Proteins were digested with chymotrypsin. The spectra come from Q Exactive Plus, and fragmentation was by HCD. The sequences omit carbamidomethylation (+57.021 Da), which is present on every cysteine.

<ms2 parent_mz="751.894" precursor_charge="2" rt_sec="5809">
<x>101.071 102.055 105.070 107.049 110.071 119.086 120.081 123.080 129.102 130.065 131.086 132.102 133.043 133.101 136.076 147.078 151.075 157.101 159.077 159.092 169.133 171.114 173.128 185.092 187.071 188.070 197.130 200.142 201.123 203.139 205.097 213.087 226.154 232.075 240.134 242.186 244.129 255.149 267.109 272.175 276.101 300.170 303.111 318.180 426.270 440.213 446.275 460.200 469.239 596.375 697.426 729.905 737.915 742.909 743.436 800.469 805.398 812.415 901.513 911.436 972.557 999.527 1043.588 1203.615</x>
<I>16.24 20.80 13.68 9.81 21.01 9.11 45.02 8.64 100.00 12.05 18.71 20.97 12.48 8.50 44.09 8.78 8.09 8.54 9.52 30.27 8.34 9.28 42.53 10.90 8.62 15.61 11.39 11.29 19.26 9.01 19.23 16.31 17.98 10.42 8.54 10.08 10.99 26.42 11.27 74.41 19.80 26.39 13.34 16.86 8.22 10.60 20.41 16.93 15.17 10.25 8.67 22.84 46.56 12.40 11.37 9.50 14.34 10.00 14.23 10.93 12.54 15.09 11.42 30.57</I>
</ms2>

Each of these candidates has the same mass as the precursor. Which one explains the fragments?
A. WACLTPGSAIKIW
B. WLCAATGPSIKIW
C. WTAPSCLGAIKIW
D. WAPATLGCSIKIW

Option B. How many b and y ions does each candidate match? 4 for A, 11 for B, 3 for C and 3 for D.

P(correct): 99%
Interpreted peaks: immonium C(cam) 133.043, immonium W 159.092, y1 205.097, internal AAT 244.129, a2 272.175, b2 300.170, internal CAA 303.111, y2 318.180, internal PSIK 426.270, y3 446.275, b3 460.200, y6 743.436, y7 800.469, y8 901.513, y9 972.557, y10 1043.588, y11 1203.615